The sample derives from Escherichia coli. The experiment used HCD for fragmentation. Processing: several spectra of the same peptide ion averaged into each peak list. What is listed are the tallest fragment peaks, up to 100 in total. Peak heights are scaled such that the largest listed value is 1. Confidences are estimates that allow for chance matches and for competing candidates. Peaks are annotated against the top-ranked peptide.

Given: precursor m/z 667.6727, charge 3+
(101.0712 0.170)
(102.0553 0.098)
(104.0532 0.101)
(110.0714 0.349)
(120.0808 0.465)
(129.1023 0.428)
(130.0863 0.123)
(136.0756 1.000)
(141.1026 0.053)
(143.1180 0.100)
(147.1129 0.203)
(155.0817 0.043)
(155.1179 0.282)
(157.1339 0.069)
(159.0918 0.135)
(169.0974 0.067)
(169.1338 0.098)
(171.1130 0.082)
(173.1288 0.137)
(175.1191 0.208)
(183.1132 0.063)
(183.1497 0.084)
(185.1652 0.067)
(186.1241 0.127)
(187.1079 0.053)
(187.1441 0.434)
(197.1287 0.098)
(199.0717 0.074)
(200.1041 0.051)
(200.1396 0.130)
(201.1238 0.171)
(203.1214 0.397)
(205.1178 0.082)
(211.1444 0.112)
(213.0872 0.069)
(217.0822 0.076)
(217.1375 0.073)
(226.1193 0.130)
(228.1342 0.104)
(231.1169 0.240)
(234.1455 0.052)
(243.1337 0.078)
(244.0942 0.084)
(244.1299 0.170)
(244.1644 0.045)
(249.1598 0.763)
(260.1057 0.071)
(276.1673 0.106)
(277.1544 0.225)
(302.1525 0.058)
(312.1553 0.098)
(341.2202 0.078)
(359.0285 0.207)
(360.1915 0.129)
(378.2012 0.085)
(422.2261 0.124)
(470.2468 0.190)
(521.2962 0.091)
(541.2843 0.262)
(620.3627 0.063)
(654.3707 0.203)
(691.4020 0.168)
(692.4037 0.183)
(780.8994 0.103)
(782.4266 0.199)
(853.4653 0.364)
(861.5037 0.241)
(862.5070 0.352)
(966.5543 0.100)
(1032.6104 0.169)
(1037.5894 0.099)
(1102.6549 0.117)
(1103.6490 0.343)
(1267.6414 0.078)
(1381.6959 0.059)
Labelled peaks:
- y1, 175.1191
- y2, 276.1673
- y4, 470.2468
- y5, 541.2843
- y6, 654.3707
- y7, 782.4266
- y8, 853.4653
- y9, 966.5543
- y10, 1037.5894
- y12, 1267.6414
- y13, 1381.6959
- b2, 277.1544
- b3, 378.2012
- b3-H2O, 360.1915
- a2, 249.1598
- Q immonium, 101.0712
- E immonium, 102.0553
- H immonium, 110.0714
- Y immonium, 136.0756
Putative IDs:
- YITIENN(deam)DALAQLAGHTR (medium, 75%)
- YITIEN(deam)NDALAQLAGHTR (very low, 25%)
Organism: Escherichia coli